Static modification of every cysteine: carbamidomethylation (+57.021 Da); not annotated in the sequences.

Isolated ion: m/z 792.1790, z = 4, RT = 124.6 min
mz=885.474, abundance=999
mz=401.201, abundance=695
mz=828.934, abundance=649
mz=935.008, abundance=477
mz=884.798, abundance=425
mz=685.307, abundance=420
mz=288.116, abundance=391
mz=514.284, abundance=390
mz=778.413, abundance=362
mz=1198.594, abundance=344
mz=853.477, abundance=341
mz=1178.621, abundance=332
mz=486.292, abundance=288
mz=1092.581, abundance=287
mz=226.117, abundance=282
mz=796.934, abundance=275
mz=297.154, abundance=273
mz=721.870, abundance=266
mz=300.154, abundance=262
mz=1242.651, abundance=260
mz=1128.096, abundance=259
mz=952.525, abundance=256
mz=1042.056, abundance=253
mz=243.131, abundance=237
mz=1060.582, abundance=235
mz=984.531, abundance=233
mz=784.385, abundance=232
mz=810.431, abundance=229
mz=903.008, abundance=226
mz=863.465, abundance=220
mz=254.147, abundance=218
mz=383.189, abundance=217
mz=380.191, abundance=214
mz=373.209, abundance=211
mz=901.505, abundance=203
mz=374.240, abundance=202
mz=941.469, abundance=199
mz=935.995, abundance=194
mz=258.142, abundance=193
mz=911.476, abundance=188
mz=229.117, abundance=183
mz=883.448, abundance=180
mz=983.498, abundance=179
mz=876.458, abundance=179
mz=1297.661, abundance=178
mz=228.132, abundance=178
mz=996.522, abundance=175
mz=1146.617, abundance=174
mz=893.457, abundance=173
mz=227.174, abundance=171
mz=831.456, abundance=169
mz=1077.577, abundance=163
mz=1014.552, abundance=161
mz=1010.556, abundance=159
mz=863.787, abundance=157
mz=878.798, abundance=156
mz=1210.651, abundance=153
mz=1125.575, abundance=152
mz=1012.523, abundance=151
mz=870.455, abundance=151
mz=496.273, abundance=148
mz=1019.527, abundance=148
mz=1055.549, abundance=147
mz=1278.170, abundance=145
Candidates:
- LTGEIPAGATATDVVLTITEM[Oxidation]LREHGVVQK: 99%
Mods: oxidation on M21
Monoisotopic mass: 3164.6751 Da
Precursor error: +3.7 ppm
Bond coverage: 16 of 29
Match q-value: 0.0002
Observed mass: 3164.687 Da
Order taken from the database: L1-E4, G8-A9, T19-L22, R23-V27, V28-K30
Peaks accounted for: 226.117 int. PAG, 228.132 int. VQ, 243.131 int. EI, 254.147 b3-H2O, 258.142 y2-NH3, 288.116 int. TGE, 297.154 int. PAGA, 300.154 int. GEI, 373.209 a4, 374.240 y3, 383.189 b4-H2O, 401.201 b4, 486.292 a5, 496.273 b5-H2O, 514.284 b5, 721.870 y12++, 778.413 y13++, 796.934 y14-CH4SO++, 810.431 b9, 828.934 y14++, 853.477 y15-CH4SO++, 884.798 y25+++, 885.474 y15++, 893.457 b10-H2O, 903.008 y16-CH4SO++, 911.476 b10, 935.008 y16++, 952.525 y8, 1042.056 y18++, 1060.582 y19-CH4SO++, 1092.581 y19++, 1128.096 y20++, 1146.617 y21-CH4SO++, 1178.621 y21++, 1198.594 b13, 1210.651 y23-CH4SO++, 1242.651 y23++, 1278.170 y24++, 1297.661 b14

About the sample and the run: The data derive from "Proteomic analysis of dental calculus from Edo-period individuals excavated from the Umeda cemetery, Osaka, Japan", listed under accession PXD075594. Conditions of this sample: organism: Homo sapiens; material: dental calculus (archaeological). The digestion used trypsin. The peptide ions were fragmented by HCD; the mass spectrometer was Q Exactive Plus.